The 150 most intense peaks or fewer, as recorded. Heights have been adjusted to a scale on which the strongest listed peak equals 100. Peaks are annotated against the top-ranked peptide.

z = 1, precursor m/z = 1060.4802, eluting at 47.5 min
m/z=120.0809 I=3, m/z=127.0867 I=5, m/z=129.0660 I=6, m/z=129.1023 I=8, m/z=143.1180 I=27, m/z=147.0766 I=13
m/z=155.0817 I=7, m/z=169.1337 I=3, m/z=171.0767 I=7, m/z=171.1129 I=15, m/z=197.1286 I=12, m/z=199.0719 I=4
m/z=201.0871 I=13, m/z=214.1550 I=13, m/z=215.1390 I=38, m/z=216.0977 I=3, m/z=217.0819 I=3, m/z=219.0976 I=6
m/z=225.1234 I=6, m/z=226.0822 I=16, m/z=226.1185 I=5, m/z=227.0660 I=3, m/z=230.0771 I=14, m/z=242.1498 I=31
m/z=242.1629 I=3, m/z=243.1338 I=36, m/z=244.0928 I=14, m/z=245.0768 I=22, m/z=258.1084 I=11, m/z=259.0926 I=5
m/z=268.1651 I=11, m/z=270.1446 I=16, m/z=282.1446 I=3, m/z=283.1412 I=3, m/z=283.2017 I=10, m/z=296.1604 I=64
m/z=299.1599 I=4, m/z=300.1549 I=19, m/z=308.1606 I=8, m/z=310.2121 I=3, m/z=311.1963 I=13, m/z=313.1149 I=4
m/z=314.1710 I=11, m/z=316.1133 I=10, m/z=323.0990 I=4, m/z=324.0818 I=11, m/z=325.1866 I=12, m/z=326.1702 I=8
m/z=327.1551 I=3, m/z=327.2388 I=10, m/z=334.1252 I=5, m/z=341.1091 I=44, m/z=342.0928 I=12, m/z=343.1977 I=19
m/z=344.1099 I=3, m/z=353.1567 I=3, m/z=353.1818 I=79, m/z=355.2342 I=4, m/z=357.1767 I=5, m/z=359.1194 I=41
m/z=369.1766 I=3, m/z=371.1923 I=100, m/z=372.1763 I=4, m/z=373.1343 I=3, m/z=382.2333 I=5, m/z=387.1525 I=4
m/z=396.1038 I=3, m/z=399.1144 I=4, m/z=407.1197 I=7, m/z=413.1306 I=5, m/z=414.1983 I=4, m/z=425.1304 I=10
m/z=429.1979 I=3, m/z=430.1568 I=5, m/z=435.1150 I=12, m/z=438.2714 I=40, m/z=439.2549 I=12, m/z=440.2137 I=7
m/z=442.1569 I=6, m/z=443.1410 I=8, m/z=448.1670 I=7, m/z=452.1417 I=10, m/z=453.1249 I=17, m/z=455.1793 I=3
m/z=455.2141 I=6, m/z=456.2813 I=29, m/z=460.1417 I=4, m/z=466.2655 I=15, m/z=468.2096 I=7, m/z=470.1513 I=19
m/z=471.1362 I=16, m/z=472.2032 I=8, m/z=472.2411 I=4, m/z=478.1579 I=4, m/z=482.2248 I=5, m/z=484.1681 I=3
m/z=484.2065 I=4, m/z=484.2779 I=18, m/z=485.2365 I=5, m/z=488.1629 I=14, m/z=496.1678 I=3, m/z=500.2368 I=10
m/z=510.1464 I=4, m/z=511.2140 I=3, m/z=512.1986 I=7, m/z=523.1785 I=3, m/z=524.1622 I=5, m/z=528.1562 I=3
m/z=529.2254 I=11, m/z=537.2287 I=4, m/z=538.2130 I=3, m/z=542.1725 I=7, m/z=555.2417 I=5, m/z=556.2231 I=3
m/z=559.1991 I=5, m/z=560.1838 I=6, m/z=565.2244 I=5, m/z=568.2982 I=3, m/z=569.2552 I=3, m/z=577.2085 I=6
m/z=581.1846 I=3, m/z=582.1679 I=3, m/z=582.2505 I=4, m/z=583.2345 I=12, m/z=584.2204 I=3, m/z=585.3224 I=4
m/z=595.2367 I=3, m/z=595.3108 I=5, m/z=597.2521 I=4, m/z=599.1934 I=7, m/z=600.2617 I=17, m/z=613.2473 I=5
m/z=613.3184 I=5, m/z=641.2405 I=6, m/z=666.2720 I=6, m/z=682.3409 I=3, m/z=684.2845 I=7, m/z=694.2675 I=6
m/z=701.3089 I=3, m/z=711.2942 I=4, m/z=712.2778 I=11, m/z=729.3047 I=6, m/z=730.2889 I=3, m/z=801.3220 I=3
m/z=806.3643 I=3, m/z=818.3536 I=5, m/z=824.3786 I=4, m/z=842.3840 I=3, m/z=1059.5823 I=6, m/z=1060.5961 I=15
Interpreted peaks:
201.09	y2-H2O
215.14	a2
219.10	y2
242.15	int IAG
243.13	b2
282.14	int GIE-H2O
300.15	int GIE
314.17	b3
316.11	y3-H2O
334.13	y3
341.11	int END-H2O
343.20	a4
355.23	int IAGI
357.18	int IEN
359.12	int END
371.19	b4
414.20	int GIEN
430.16	y4-H2O
448.17	y4
456.28	a5
466.27	b5-H2O
472.20	int IEND
484.28	b5
488.16	int ENDE
559.20	y5-H2O
560.18	y5-NH3
577.21	y5
585.32	a6
595.31	b6-H2O
613.32	b6
729.30	y7-H2O
730.29	y7-NH3
801.32	y8-NH3
818.35	y8
824.38	b8-H2O
842.38	b8
Interpretation: EIAGIENDEA, secure
PTMs: none
Chemical formula: C43H69N11O20
Theoretical neutral mass: 1059.4720 Da
Precursor mass error: +0.8 ppm
Share of listed intensity explained: 36%
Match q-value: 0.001
Organism: Homo sapiens
Neutral mass: 1059.473 Da

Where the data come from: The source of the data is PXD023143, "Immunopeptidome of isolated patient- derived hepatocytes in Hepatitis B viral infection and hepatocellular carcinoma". Source species: Homo sapiens. Sample conditions: extract: HLA-I bound peptides (immunoprecipitation). Data were acquired on peptides that had not been treated with a protease. MS/MS on Orbitrap Fusion Lumos, fragmentation by HCD.